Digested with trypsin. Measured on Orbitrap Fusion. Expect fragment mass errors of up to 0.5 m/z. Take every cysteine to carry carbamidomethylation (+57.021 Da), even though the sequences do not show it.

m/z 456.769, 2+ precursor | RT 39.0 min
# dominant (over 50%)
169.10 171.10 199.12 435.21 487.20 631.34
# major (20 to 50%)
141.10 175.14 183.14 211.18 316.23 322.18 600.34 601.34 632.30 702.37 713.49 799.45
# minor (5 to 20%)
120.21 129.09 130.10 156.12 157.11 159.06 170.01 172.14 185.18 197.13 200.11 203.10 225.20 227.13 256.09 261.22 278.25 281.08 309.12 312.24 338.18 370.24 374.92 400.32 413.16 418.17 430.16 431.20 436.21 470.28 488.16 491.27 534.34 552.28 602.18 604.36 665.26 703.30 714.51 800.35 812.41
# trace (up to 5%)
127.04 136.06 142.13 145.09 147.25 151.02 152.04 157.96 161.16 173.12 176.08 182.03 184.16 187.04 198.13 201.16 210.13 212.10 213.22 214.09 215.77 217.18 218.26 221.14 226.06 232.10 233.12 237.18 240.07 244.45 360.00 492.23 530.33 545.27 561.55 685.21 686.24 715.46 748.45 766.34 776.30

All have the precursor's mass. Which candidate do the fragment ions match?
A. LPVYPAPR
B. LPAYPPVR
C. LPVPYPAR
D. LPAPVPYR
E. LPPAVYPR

LPAPVPYR, candidate D.

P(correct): 99%
Assignments: y5 at 631.34 | y3 at 435.21 | y5²⁺ at 316.23 | a2 at 183.14 | y1 at 175.14 | y6 at 702.37 | y7 at 799.45 | b2 at 211.18 | y5 iso1 at 632.30 | y3-NH3 at 418.17 | y6 iso1 at 703.30 | y4 at 534.34 | y7 iso1 at 800.35 | y3 iso1 at 436.21 | y1-H2O at 157.11 | y2 at 338.18 | Y immonium at 136.06